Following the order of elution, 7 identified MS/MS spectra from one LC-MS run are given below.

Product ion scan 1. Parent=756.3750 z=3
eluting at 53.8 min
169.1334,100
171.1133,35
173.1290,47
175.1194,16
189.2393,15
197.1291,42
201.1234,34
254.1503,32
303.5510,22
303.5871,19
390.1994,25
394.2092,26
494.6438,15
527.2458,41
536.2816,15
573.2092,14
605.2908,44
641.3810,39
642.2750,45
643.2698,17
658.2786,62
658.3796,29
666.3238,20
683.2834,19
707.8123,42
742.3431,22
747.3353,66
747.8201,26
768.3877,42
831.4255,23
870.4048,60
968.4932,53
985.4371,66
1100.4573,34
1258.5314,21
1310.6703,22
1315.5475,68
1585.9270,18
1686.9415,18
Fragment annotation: 390.1994 = y3, 605.2908 = y5, 742.3431 = y6, 870.4048 = y8, 985.4371 = y9, 1100.4573 = y10, 1258.5314 = y12, 1315.5475 = y13, 658.2786 = y13 2+, 707.8123 = y14 2+, 747.3353 = y15-H2O 2+, 747.8201 = y15-NH3 2+, 254.1503 = int PVG, 527.2458 = int PVGSAD
Best match: GKNVMLLPVGSADDGAHSQNEK 0.90
Mods: none | Intensity explained: 45% | Specificity: one end was not made by the enzyme

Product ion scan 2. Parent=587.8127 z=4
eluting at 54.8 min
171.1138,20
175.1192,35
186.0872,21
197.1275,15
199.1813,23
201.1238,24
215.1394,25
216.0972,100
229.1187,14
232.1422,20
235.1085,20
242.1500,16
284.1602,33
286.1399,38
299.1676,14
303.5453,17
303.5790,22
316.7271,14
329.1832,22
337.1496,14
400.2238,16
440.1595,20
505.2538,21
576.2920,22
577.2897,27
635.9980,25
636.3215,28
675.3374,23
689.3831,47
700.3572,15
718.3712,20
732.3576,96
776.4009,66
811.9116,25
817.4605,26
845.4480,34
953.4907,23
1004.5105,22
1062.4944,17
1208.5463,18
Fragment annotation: 175.1192 = y1, 232.1422 = y2, 675.3374 = y6, 732.3576 = y7, 845.4480 = y8, 953.4907 = y18 2+, 635.9980 = y18 3+, 216.0972 = b2, 329.1832 = b3, 286.1399 = y5-NH3 2+, 242.1500 = int AIG
Best match: TNILGQVGHGYKYAIGSLNEGR via the M+1 peak 0.90
Mods: none | Intensity explained: 39%

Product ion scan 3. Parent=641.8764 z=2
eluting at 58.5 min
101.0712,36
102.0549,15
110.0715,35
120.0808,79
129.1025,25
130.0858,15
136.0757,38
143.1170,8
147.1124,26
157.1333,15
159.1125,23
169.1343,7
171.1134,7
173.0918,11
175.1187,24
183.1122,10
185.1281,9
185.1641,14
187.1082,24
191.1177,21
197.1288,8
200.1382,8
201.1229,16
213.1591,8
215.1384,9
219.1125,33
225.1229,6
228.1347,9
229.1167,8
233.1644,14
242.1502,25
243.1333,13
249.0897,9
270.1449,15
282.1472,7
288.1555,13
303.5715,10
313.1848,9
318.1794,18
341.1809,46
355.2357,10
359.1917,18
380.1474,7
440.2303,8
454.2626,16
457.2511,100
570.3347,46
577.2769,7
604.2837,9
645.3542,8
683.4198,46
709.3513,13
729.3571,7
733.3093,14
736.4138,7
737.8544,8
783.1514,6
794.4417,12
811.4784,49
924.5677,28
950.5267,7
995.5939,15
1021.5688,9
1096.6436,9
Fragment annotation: 175.1187 = y1, 457.2511 = y4, 570.3347 = y5, 683.4198 = y6, 811.4784 = y7, 924.5677 = y8, 995.5939 = y9, 1096.6436 = y10, 187.1082 = b2, 288.1555 = b3, 359.1917 = b4, 270.1449 = b3-H2O, 341.1809 = b4-H2O, 454.2626 = b5-H2O, 159.1125 = a2, 157.1333 = int AL-CO, 173.0918 = int TA, 183.1122 = int VT-H2O, 185.1281 = int AL, 201.1229 = int VT, 242.1502 = int LQ, 313.1848 = int ALQ, 355.2357 = int LQL, 101.0712 = imm Q
Best match: SVTALQLLPANR 0.99
Mods: none | Intensity explained: 52% | Specificity: one end was not made by the enzyme

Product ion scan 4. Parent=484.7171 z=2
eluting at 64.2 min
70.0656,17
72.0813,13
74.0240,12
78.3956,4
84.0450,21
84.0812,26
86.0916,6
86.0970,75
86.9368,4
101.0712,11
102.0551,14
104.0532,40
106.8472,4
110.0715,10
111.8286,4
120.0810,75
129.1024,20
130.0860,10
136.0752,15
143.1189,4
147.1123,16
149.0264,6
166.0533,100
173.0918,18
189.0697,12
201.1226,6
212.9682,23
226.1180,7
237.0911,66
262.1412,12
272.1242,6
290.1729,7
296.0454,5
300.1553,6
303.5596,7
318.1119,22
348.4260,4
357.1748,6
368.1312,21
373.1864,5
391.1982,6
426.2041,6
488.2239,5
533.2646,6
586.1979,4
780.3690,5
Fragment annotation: 166.0533 = y1, 237.0911 = y2, 368.1312 = y3, 780.3690 = y7, 189.0697 = b2, 318.1119 = b3, 488.2239 = b5, 173.0918 = y2-CH4SO, 300.1553 = int GEL, 357.1748 = int GELG, 84.0450 = imm E-H2O, 86.0970 = imm L/I, 102.0551 = imm E, 104.0532 = imm M
Best match: MGELGLMAM[Oxidation] 0.99
Mods: oxidation on M9 | Intensity explained: 53% | Specificity: one end was not made by the enzyme

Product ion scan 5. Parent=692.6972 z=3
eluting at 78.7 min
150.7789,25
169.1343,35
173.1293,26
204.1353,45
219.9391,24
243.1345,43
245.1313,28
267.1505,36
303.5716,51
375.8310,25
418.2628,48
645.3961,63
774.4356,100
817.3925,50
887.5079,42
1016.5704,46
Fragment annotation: 204.1353 = y2, 418.2628 = y4, 645.3961 = y6, 774.4356 = y7, 887.5079 = y8, 1016.5704 = y9, 245.1313 = b2, 817.3925 = b8, 243.1345 = int LE
Best match: IMGSQSNVLEEIEVQTLGK via the M+1 peak 0.90
Mods: none | Intensity explained: 68%

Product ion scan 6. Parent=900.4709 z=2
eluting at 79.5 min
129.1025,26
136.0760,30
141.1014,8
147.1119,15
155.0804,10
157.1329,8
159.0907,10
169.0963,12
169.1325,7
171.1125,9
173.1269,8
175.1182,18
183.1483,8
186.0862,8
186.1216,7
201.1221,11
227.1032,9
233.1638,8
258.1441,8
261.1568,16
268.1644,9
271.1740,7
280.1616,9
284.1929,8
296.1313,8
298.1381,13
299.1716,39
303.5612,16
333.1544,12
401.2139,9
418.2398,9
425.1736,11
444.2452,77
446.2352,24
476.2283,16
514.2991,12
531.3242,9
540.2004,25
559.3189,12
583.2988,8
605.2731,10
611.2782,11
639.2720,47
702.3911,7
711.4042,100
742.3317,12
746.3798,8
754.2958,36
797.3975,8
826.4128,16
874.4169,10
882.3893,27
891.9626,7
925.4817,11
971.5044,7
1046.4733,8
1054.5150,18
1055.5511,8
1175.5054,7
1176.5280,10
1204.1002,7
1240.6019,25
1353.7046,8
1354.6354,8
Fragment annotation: 147.1119 = y1, 444.2452 = y4, 711.4042 = y7, 925.4817 = y9, 1240.6019 = y11, 1353.7046 = y12, 171.1125 = b2, 299.1716 = b3, 446.2352 = b4, 559.3189 = b5, 129.1025 = y1-H2O, 258.1441 = y2-H2O, 271.1740 = a3, 418.2398 = a4, 531.3242 = a5, 268.1644 = int PGL, 298.1381 = int PAE, 333.1544 = int GQF, 159.0907 = imm W
Best match: LGQFLWEVDPGLPAEK via the M+1 peak 0.99
Mods: none | Intensity explained: 43%

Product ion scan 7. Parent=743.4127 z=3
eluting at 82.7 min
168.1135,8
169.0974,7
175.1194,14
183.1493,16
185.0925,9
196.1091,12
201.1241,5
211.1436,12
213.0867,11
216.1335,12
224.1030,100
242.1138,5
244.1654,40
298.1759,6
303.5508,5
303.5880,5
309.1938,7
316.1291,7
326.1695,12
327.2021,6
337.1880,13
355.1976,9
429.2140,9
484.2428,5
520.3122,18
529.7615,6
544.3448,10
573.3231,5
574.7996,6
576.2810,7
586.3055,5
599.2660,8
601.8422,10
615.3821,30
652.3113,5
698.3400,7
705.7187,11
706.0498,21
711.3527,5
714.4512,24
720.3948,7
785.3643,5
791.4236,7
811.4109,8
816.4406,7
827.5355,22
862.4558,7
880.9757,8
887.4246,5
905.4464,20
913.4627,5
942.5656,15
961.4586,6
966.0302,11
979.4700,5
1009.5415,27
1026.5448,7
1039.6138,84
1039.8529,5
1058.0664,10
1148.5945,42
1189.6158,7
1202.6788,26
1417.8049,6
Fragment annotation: 175.1194 = y1, 544.3448 = y4, 615.3821 = y5, 714.4512 = y6, 827.5355 = y7, 942.5656 = y8, 1039.6138 = y9, 520.3122 = y9 2+, 1202.6788 = y10, 601.8422 = y10 2+, 1417.8049 = y12, 880.9757 = y15 2+, 966.0302 = y17 2+, 1009.5415 = y18 2+, 1058.0664 = y19 2+, 705.7187 = y19 3+, 211.1436 = b2, 298.1759 = b3, 355.1976 = b4, 1026.5448 = b10, 1189.6158 = b11, 337.1880 = b4-H2O, 586.3055 = b11-H2O 2+, 183.1493 = a2, 327.2021 = a4, 185.0925 = int PS, 213.0867 = int PD, 216.1335 = int SK, 224.1030 = int PSG-H2O, 242.1138 = int PSG, 326.1695 = int PDL, 484.2428 = int PSGLE, 599.2660 = int PSGLED, 706.0498 = y19 3+ isotope
Best match: LPSGLEDVSKYPDLVAE[Methyl]LLR 0.85
Mods: methylation on E17 | Intensity explained: 68%

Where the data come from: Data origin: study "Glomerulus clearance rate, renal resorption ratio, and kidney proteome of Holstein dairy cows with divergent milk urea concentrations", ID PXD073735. Sample from Bos taurus. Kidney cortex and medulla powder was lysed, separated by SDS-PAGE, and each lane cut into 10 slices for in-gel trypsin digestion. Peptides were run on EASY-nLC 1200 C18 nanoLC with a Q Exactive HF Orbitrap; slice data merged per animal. Recorded for this sample: strain: German Holstein; material: kidney cortex and medulla; medium: total mixed ration, 15% crude protein. The protease here was trypsin. Measurements were performed with Q Exactive HF as the instrument.